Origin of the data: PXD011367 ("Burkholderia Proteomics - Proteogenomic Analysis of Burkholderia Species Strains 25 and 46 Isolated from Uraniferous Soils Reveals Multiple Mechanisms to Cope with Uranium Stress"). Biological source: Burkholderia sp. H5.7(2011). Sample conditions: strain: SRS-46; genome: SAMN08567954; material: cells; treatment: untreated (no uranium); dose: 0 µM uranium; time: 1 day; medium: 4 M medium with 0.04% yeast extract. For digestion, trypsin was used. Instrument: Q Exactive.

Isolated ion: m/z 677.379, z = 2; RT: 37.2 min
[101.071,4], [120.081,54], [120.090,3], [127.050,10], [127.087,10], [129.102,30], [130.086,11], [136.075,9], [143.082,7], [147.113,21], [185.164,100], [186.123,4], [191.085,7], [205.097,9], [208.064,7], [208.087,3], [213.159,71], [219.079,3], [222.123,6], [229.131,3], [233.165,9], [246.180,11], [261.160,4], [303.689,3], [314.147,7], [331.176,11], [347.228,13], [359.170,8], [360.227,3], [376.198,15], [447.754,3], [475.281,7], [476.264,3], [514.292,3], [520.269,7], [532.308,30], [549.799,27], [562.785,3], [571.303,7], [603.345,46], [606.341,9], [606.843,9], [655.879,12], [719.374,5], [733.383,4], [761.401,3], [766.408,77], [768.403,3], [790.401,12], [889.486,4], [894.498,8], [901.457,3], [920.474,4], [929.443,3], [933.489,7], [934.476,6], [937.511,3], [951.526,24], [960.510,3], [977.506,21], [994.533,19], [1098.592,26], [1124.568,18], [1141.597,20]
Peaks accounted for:
147.113  y1 +K
246.180  y2 +V
347.228  y3 +T
532.308  y5 +GQ
603.345  y6 +A
766.408  y7 +Y
937.511  y8 +K[+43.0058]
994.533  y9 +G
1141.597  y10 +F
571.303  y10(2+)
213.159  b2 +VL
360.227  b3 +F
129.102  y1-H2O
130.086  y1-NH3
514.292  y5-H2O
920.474  y8-NH3
977.506  y9-NH3
1124.568  y10-NH3
562.785  y10-NH3(2+)
185.164  a2
205.097  FG internal
229.131  GK[+43.0058] internal
233.165  LF-CO internal
261.160  LF internal
376.198  FGK[+43.0058] internal
101.071  Q immonium
120.081  F immonium
136.075  Y immonium
Candidates:
* VLFGK[+43.0058]YAGQTVK (confidence 90%)
Theoretical neutral mass: 1352.7452 Da
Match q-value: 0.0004
Observed mass: 1352.743 Da
Order taken from the database: V1-L2, G8-Q9